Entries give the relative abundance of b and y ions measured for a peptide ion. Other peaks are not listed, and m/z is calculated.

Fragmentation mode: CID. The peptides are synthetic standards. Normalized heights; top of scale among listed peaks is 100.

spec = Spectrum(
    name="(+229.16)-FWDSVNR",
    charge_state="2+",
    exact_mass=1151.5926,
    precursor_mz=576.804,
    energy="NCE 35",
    mz=[678.3448, 475.2623, 776.3686, 978.4882, 765.3769, 864.4453, 377.2386, 590.2892, 175.1190],
    h=[100, 85, 12, 11, 9, 9, 7, 3, 2],
    assignment=["b3", "y4", "y6", "b6", "b4", "b5", "b1", "y5", "y1"]
)

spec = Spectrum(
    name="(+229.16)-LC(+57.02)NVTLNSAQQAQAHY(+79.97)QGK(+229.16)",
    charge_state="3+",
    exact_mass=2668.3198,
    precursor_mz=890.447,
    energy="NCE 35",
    mz=[804.3854, 561.3558, 471.2258, 933.4781, 716.3962, 1054.9929, 941.4443, 930.5280, 817.4440, 1012.4814, 506.7444, 1044.5709, 870.4068, 1202.6400, 433.2972, 606.2922, 977.4727, 1119.0222, 1131.6029, 1330.6986, 376.2757, 1211.5771, 813.3854, 769.8693, 617.3278, 1147.5330, 1458.7572, 1529.7943, 1657.8529, 1728.8900, 503.2849, 1164.0437, 926.9489, 1027.0070, 343.2543, 734.3508, 1084.0283, 570.7737, 1625.7634, 402.6964, 670.3215, 1140.5400, 1538.7314],
    h=[100, 67, 61, 54, 52, 50, 49, 48, 47, 45, 43, 43, 42, 40, 37, 37, 31, 31, 31, 30, 29, 27, 26, 22, 21, 21, 18, 17, 16, 13, 11, 10, 9, 9, 8, 7, 6, 5, 4, 1, 1, 1, 1],
    assignment=["y4", "y3", "y5++", "b15++", "b4", "b16++", "y5", "b6", "b5", "y6", "y6++", "b7", "y13++", "b9", "y2", "y8++", "y15++", "b17++", "b8", "b10", "y1", "y8", "y12++", "y11++", "b3", "b18++", "b11", "b12", "b13", "b14", "b2", "y18++", "y14++", "y16++", "b1", "y10++", "y17++", "y7++", "y12", "y4++", "y9++", "y7", "y11"]
)

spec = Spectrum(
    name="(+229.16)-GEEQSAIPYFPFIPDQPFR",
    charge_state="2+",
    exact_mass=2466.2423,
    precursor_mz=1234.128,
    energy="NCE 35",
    mz=[1523.7682, 944.4886, 831.4046, 1116.5836, 547.2987, 759.3784, 760.3675, 1351.6731, 1708.8784, 1204.6047, 673.3354, 1263.6521, 545.2769, 1920.9581, 1636.8522, 1707.8893, 416.2343, 419.2401, 1426.7155, 1794.9214, 1922.9800, 872.4625, 1019.5309, 1041.5414, 1595.7943],
    h=[100, 95, 59, 33, 23, 21, 20, 19, 12, 10, 9, 9, 8, 8, 6, 4, 3, 3, 3, 3, 3, 2, 2, 2, 2],
    assignment=["y12", "b7", "b6", "y9", "y4", "y6", "b5", "b10", "b13", "b9", "b4", "y10", "b3", "b15", "y13", "y14", "b2", "y3", "y11", "y15", "y16", "y7", "y8", "b8", "b12"]
)

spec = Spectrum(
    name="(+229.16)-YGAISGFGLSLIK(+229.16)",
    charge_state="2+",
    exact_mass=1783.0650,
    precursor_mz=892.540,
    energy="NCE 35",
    mz=[376.2757, 1150.7034, 859.5814, 1063.6713, 521.2921, 634.3762, 1408.8037, 721.4082, 689.4759, 489.3598, 1391.8459, 450.2550, 982.5195, 1263.7874, 1295.7197, 925.4981, 393.2336, 1095.6036, 1006.6498, 1182.6356, 802.5599, 602.4438, 778.4297, 1334.8245, 696.4266, 667.9159, 532.3393, 430.2943, 575.8553, 632.3973, 503.8286],
    h=[100, 93, 88, 85, 80, 76, 72, 67, 63, 49, 43, 40, 39, 38, 35, 34, 31, 31, 28, 28, 25, 24, 24, 13, 8, 7, 6, 5, 4, 3, 1],
    assignment=["y1", "y9", "y6", "y8", "b3", "b4", "b12", "b5", "y4", "y2", "y12", "b2", "b8", "y10", "b11", "b7", "b1", "b9", "y7", "b10", "y5", "y3", "b6", "y11", "y12++", "y11++", "y8++", "y6++", "y9++", "y10++", "y7++"]
)

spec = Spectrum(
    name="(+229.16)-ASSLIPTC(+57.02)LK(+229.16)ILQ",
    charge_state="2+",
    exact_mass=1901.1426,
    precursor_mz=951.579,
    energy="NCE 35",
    mz=[1201.7177, 701.4395, 878.5440, 588.3555, 822.0020, 765.4599, 1314.8016, 475.2714, 1601.9498, 730.5024, 388.2393, 1427.8857, 1514.9177, 301.2073, 843.5865, 899.5400, 1003.6171, 1104.6648, 1172.6547, 1059.5706],
    h=[100, 68, 65, 41, 28, 23, 14, 11, 6, 4, 3, 3, 3, 2, 2, 2, 2, 2, 2, 1],
    assignment=["y8", "b5", "b12++", "b4", "b11++", "b10++", "y9", "b3", "y12", "y4", "b2", "y10", "y11", "b1", "y5", "b7", "y6", "y7", "b9", "b8"]
)

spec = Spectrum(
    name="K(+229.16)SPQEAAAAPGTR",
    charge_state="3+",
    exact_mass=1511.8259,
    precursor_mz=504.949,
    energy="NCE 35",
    mz=[542.3500, 471.2663, 430.2408, 435.7478, 572.3151, 335.7079, 643.3522, 400.2292, 501.2780, 670.4086, 445.2972, 534.7753, 714.3893, 422.2196, 333.1881, 590.8298, 669.8644, 843.4319],
    h=[100, 50, 47, 38, 27, 22, 17, 10, 9, 9, 4, 4, 4, 2, 1, 1, 1, 1],
    assignment=["b3", "b7++", "y4", "b6++", "y6", "b4++", "y7", "b5++", "y5", "b4", "b2", "y11++", "y8", "y9++", "y3", "b10++", "b12++", "y9"]
)

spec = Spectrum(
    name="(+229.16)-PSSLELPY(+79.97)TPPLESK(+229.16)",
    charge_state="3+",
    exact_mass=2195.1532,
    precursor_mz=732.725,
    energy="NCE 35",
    mz=[450.2736, 856.4977, 670.8387, 899.5400, 705.4344, 1297.6278, 376.2757, 463.3078, 501.2870, 592.3503, 802.4872, 743.4137, 614.3711, 401.7472, 414.2550, 791.9020, 1196.5802, 622.3123, 1000.5876, 848.4440, 891.9600, 935.4761, 1340.6700],
    h=[100, 62, 61, 24, 21, 21, 19, 12, 10, 10, 9, 8, 4, 3, 3, 3, 3, 2, 2, 1, 1, 1, 1],
    assignment=["y6++", "b6", "y9++", "y6", "y4", "b9", "y1", "y2", "b3", "y3", "y5", "b5", "b4", "y5++", "b2", "y11++", "b8", "y8++", "y7", "y12++", "y13++", "y14++", "y9"]
)